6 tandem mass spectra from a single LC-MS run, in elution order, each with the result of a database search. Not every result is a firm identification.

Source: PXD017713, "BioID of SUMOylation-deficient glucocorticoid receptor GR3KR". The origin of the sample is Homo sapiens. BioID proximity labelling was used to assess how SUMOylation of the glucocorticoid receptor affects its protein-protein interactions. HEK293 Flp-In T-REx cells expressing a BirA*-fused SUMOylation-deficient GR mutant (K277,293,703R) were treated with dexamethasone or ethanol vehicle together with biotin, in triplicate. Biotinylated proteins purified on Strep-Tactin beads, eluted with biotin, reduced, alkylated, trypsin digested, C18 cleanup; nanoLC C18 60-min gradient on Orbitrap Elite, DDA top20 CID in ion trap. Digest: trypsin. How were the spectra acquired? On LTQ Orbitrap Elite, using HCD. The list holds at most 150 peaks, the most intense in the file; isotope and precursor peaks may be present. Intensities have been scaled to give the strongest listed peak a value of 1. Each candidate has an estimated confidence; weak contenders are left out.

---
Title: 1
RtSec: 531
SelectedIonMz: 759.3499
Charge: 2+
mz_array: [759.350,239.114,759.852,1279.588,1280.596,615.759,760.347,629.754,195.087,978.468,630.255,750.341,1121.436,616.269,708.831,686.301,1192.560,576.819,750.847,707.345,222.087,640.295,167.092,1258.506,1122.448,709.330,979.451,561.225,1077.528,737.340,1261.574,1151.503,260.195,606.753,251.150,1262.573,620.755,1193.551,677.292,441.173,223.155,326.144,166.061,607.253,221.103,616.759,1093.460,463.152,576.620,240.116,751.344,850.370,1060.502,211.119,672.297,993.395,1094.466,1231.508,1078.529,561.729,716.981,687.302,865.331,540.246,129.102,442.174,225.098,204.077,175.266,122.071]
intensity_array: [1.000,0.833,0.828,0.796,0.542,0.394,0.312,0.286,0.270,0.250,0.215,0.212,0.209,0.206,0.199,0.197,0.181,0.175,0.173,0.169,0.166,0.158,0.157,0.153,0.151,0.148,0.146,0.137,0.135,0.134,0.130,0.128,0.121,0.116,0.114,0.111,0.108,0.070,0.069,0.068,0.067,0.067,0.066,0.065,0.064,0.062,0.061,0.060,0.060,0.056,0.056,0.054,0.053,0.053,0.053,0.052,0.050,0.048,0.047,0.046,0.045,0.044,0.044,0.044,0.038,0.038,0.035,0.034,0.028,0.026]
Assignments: y2 260.20; y8 978.47; y9 1077.53; y10 1192.56; y11 1279.59; y11^2 640.30; y12^2 708.83; b2 239.11; b3 326.14; b4 441.17; b5 540.25; b8 865.33; b9 993.40; b10 1121.44; b10^2 561.23; b11 1258.51; b11^2 629.75; b12^2 686.30; y1-18 129.10; y9-17 1060.50; y11-18 1261.57; b2-18 221.10; b11-18^2 620.76; b12-18^2 677.29; a2 211.12; parent-18^2 750.34; parent^2 759.35; int HL-28 223.16; int HS 225.10; int HL 251.15; b2 M+1 240.12; b4 M+1 442.17; b10^2 M+1 561.73; b11^2 M+1 630.26; y12^2 M+1 709.33; parent-18^2 M+1 750.85; parent-18^2 M+2 751.34; parent^2 M+1 759.85; parent^2 M+2 760.35; y9 M+1 1078.53; b10 M+1 1122.45; y11-18 M+1 1262.57; y11 M+1 1280.60
Candidate sequences:
- THSDVSSEQQHLK with a sodium ion in place of a proton (+21.982 Da); the site is not settled, 90%

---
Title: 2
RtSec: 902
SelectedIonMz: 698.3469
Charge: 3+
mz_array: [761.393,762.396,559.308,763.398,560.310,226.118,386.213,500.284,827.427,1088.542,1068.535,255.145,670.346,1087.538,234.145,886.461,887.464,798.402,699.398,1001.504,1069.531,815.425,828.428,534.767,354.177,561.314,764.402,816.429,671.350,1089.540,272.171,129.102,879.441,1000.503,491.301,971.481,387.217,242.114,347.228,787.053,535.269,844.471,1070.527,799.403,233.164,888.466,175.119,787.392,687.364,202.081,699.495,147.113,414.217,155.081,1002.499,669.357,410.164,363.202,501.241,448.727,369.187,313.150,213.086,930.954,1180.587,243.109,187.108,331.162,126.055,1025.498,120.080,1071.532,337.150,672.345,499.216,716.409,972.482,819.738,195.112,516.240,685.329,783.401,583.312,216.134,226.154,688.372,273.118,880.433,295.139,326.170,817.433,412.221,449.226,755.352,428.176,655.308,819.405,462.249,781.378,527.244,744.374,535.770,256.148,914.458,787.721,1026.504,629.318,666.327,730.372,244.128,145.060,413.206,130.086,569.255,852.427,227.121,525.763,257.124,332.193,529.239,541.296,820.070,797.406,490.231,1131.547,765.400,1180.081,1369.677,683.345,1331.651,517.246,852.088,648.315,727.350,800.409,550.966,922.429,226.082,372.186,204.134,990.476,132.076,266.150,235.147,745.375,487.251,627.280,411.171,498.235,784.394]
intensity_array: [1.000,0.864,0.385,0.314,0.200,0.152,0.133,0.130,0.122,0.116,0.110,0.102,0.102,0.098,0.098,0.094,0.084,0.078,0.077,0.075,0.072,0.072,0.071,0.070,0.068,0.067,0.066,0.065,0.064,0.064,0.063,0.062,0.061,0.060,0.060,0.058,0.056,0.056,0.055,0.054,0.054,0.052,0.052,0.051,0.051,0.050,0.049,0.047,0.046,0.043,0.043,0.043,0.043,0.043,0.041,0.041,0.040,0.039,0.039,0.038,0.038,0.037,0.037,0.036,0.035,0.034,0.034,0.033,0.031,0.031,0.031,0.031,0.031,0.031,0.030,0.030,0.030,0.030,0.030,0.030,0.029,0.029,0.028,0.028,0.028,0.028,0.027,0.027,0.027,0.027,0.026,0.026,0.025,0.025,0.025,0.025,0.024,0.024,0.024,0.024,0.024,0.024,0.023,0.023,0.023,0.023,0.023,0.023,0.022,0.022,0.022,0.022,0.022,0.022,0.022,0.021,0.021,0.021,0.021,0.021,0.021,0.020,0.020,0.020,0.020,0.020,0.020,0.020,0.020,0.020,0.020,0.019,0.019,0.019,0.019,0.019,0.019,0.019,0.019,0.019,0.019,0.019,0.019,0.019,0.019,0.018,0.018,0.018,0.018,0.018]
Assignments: y1 147.11; y3 332.19; y5 500.28; y6 629.32; y7 730.37; y8 827.43; y8^2 414.22; y9 914.46; y10 971.48; y11 1068.54; y11^2 534.77; b2 243.11; b6 683.35; b10 1025.50; y1-18 129.10; y1-17 130.09; y9-18^2 448.73; y11-18^2 525.76; b2-17 226.08; b3-17 354.18; b4-17^2 226.12; b6-17 666.33; b8-18 879.44; int PGS 242.11; int AGQ 257.12; int PSQ-18 295.14; int PSQ 313.15; int PSQV 412.22; int PSQVN[Deamidated] 527.24; int PGSPTE 569.26; y9-18^2 M+1 449.23; y11^2 M+1 535.27; y11^2 M+2 535.77; y8 M+1 828.43; y10 M+1 972.48; b10 M+1 1026.50; y11 M+1 1069.53; y11 M+2 1070.53; y11 M+3 1071.53
Candidate sequences:
- NQKPSQVN[Deamidated]GAPGSPTEPAGQK, 80%
- NQKPSQ[Deamidated]VNGAPGSPTEPAGQK, 10%

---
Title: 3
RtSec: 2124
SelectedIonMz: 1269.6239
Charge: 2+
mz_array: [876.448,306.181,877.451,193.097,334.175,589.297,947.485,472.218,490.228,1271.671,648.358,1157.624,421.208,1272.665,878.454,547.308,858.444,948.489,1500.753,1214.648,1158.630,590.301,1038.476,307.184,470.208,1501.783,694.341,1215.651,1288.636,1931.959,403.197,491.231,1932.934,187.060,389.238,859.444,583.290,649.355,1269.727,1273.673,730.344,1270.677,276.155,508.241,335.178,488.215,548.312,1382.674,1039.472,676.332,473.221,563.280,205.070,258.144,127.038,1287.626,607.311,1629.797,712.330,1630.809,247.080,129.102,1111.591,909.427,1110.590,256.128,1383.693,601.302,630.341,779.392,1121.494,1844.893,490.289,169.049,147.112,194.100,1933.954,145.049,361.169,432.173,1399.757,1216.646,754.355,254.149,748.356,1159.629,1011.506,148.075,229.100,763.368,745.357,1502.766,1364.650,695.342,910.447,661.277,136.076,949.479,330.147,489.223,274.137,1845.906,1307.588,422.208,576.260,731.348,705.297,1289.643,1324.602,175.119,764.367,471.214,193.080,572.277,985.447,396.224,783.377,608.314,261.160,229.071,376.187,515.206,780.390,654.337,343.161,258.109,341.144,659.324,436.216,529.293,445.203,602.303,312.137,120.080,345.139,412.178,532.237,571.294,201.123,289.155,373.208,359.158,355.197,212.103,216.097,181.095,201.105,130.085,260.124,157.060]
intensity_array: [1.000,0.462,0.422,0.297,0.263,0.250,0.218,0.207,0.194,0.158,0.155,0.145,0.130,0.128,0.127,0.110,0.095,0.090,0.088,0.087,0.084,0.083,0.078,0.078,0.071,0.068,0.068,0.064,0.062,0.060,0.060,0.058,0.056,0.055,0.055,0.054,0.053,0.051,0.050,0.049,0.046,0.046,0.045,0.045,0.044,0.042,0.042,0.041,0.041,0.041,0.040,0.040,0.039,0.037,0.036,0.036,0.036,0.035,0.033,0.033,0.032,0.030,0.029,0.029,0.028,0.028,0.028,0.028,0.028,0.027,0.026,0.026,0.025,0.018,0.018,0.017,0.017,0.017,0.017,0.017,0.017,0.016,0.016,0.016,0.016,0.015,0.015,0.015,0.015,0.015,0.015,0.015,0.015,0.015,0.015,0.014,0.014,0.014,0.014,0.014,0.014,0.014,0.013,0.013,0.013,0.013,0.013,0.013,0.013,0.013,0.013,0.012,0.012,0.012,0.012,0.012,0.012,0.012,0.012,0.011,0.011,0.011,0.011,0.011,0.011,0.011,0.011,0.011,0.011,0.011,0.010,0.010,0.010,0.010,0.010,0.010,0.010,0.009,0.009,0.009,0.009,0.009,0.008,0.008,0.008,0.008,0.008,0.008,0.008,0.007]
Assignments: y1 147.11; y2 276.16; y3 389.24; y4 490.29; y5 547.31; y6 648.36; y7 779.39; y8 876.45; y9 947.49; y11 1157.62; y12 1214.65; y13 1271.67; y15 1500.75; y16 1629.80; y18 1844.89; y19 1931.96; b2 334.18; b3 421.21; b4 508.24; b5 607.31; b6 694.34; b8 909.43; b9 1038.48; b12 1324.60; y1-18 129.10; y1-17 130.09; y2-18 258.14; y5-18 529.29; y6-18 630.34; y8-18 858.44; b3-18 403.20; b4-18 490.23; b5-18 589.30; b6-18 676.33; b7-18 763.37; b10-18 1121.49; b12-17 1307.59; a1 193.10; a2 306.18; int PM-28 201.11; int LS 201.12; int GGP 212.10; int SQ 216.10; int PM 229.10; int SSV-18 256.13; int QE 258.11; int TGT 260.12; int SSV 274.14; int PMT-18 312.14; int PMT 330.15; int QET-18 341.14; int SQE 345.14; int QET 359.16; int SSVS 361.17; int TGTI 373.21; int SSQE 432.17; int PMTGT 488.22; int PMTGTI 601.30; Imm-Y 136.08; a1 M+1 194.10; a2 M+1 307.18; b2 M+1 335.18; b3 M+1 422.21; int PMTGT M+1 489.22; b4-18 M+1 491.23; y5 M+1 548.31; b5-18 M+1 590.30; int PMTGTI M+1 602.30; b5 M+1 608.31; y6 M+1 649.36; b6 M+1 695.34; b7-18 M+1 764.37; y7 M+1 780.39; y8-18 M+1 859.44; y8 M+1 877.45; y8 M+2 878.45; y9 M+1 948.49; b9 M+1 1039.47; y11 M+1 1158.63; y11 M+2 1159.63; y12 M+1 1215.65; y12 M+2 1216.65; y13 M+1 1272.67; y13 M+2 1273.67; y16 M+1 1630.81; y18 M+1 1845.91
Candidate sequences:
- [Carbamidomethyl]-YLSSVSSQETQGGPLAPMTGTIEK, 75%

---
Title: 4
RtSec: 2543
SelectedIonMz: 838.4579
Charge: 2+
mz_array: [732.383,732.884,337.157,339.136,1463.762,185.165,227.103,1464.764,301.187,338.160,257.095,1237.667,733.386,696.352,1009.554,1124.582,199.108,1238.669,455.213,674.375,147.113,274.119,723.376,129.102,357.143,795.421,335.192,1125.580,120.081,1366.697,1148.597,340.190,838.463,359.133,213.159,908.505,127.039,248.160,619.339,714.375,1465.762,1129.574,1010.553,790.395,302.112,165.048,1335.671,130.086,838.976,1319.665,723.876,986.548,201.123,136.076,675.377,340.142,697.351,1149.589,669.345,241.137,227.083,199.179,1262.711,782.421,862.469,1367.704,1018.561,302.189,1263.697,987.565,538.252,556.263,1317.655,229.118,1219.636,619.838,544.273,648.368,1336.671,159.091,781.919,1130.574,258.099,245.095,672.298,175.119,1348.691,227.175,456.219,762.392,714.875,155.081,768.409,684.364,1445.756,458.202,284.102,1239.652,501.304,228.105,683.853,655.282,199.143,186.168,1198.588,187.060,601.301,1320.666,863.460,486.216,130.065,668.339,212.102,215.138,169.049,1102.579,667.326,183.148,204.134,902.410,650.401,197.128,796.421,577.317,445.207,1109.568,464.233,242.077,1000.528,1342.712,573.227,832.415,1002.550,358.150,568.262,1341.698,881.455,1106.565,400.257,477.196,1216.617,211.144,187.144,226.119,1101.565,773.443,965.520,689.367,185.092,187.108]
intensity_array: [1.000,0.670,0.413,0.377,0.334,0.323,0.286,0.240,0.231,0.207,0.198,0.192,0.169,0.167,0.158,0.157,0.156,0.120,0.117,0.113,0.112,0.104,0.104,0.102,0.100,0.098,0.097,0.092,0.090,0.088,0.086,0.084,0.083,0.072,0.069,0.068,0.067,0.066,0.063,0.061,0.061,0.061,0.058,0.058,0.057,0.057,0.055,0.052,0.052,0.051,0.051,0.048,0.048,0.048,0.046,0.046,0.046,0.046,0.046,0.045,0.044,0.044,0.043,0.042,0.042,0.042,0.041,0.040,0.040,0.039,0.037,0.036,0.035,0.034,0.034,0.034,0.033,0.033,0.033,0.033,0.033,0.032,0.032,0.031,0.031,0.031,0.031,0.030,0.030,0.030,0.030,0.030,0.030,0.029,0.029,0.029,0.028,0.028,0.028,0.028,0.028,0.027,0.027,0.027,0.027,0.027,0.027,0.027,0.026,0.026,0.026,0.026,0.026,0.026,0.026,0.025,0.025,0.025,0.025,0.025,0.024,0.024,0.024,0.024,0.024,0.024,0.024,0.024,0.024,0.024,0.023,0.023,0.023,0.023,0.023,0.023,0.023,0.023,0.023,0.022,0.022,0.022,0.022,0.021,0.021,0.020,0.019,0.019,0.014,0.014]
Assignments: none made
Candidate sequences: unassigned

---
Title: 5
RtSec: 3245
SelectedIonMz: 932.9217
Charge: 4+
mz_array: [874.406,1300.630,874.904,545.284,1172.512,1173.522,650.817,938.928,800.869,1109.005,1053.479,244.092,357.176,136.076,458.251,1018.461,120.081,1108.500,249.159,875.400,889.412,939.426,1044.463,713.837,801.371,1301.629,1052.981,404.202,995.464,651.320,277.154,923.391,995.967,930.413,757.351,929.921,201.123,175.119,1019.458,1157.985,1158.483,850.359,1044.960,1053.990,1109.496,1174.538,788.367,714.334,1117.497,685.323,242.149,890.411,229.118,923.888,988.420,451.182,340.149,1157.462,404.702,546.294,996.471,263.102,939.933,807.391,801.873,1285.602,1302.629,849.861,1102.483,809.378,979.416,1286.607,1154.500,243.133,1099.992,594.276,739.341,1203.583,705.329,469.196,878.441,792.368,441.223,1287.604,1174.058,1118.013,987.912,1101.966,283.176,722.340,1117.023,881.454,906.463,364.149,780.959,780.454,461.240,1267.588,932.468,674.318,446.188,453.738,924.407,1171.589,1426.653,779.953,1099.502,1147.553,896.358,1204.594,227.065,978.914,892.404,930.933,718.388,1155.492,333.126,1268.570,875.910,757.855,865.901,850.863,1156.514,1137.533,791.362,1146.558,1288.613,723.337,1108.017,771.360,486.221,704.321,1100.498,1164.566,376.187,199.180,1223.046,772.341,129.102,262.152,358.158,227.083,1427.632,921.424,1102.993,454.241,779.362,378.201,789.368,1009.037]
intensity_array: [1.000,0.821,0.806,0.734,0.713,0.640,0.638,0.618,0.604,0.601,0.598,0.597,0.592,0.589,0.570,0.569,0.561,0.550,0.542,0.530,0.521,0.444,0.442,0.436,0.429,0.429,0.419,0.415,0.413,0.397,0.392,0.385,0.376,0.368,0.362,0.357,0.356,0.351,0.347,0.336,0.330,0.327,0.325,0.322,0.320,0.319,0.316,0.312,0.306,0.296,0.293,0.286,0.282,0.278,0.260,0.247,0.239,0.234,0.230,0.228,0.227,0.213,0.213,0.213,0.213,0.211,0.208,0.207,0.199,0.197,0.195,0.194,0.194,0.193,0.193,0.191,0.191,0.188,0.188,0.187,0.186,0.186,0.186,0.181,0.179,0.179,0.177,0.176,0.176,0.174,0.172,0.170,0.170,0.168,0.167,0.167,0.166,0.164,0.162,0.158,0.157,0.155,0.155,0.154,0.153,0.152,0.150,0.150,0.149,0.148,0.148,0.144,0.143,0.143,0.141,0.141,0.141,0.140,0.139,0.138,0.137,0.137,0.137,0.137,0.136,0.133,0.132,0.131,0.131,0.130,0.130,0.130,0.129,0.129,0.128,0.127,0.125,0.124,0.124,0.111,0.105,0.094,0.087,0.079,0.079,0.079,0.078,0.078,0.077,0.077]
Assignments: y1 175.12; y3 458.25; y4 545.28; y5 674.32; y6 788.37; y7 889.41; y8 1018.46; y9 1146.56; y10 1203.58; y11 1300.63; y11^2 650.82; y15^2 849.86; y16^2 923.39; y17^2 987.91; y18^2 1044.46; y19^2 1101.97; b2 277.15; b3 378.20; b5 594.28; b6 722.34; b7 809.38; b10 1172.51; b11 1285.60; y3-17 441.22; y12-98^2 685.32; y13-98 1426.65; y13-98^2 713.84; y14-98^2 757.35; y15-98^2 800.87; y16-98^2 874.41; y17-98^2 938.93; y17-18^2 978.91; y17-17^2 979.42; y18-98^2 995.46; y19-98^2 1052.98; y20-98^2 1117.02; b4-18 461.24; b6-18 704.32; b7-18 791.36; b8-18 892.40; b10-18 1154.50; b11-18 1267.59; b11-17 1268.57; a2 249.16; int DI-28 201.12; int DI 229.12; int LQ 242.15; int LE 243.13; int DQ 244.09; int FD 263.10; int PGK 283.18; int LQD 357.18; int TFD 364.15; int FDI 376.19; int TTDQ 446.19; int STFD 451.18; int QDLE 486.22; Imm-F 120.08; Imm-Y 136.08; y11^2 M+1 651.32; y13-98^2 M+1 714.33; b6 M+1 723.34; y14-98^2 M+1 757.86; y6 M+1 789.37; y15-98^2 M+1 801.37; y15-98^2 M+2 801.87; y15^2 M+1 850.36; y15^2 M+2 850.86; y16-98^2 M+1 874.90; y16-98^2 M+2 875.40; y7 M+1 890.41; y16^2 M+1 923.89; y17-98^2 M+1 939.43; y17-98^2 M+2 939.93; y17^2 M+1 988.42; y18-98^2 M+1 995.97; y18-98^2 M+2 996.47; y8 M+1 1019.46; y18^2 M+1 1044.96; y19-98^2 M+1 1053.48; y19-98^2 M+2 1053.99; y9 M+1 1147.55; b10 M+1 1173.52; y10 M+1 1204.59; b11 M+1 1286.61; b11 M+2 1287.60; b11 M+3 1288.61; y11 M+1 1301.63; y11 M+2 1302.63
Candidate sequences:
- LYTTDQSTFDILQDLEFSSGS[Phospho]PGKETNESPWR, 98%

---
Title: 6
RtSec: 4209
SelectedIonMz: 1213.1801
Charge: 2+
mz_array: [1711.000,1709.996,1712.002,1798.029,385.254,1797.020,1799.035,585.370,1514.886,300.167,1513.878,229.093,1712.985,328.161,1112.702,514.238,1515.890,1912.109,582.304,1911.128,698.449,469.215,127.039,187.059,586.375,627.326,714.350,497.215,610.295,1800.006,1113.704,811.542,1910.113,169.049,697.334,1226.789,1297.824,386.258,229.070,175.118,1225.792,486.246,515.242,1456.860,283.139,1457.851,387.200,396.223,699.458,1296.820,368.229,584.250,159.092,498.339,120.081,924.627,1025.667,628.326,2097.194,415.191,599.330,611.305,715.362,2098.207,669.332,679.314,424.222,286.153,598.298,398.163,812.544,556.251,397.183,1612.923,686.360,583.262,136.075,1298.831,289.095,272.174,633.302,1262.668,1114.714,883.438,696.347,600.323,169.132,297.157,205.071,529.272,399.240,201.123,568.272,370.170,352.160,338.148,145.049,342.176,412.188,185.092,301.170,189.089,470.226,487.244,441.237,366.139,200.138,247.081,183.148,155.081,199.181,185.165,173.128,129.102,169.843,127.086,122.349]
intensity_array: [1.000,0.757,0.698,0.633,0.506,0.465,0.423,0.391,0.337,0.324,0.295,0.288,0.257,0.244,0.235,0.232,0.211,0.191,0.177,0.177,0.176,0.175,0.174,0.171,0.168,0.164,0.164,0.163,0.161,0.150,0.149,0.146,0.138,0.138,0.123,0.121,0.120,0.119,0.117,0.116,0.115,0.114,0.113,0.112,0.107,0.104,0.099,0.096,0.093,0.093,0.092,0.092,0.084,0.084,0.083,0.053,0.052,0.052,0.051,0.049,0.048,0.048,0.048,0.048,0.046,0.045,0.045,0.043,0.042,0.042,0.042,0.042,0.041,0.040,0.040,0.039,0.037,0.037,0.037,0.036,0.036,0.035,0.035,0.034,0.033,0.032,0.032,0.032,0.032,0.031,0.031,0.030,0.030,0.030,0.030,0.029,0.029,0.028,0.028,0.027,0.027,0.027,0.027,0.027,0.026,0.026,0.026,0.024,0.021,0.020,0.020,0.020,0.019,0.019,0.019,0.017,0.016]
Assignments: y1 175.12; y3 385.25; y4 498.34; y5 585.37; y6 698.45; y7 811.54; y8 924.63; y9 1025.67; y10 1112.70; y11 1225.79; y12 1296.82; y13 1456.86; y14 1513.88; y15 1612.92; y16 1710.00; y17 1797.02; y18 1910.11; b3 229.09; b4 328.16; b5 514.24; b6 627.33; b7 714.35; y3-17 368.23; b5-17 497.22; b6-17 610.30; b7-18 696.35; b7-17 697.33; a4 300.17; a5 486.25; a6 599.33; a7 686.36; int LS-28 173.13; int SP 185.09; int LS 201.12; int VW 286.15; int GC[Carbamidomethyl]A 289.10; int WLS 387.20; int VWL 399.24; int PVGC[Carbamidomethyl]AL 598.30; Imm-W 159.09; a4 M+1 301.17; y3 M+1 386.26; b5 M+1 515.24; y5 M+1 586.38; b6 M+1 628.33; y6 M+1 699.46; y7 M+1 812.54; y10 M+1 1113.70; y10 M+2 1114.71; y11 M+1 1226.79; y12 M+1 1297.82; y12 M+2 1298.83; y14 M+1 1514.89; y14 M+2 1515.89; y16 M+1 1711.00; y16 M+2 1712.00; y17 M+1 1798.03; y17 M+2 1799.04; y18 M+1 1911.13
Candidate sequences:
- GGNVWLSPVGC[Carbamidomethyl]ALSTLLISIPLR with an M+2 precursor, 99%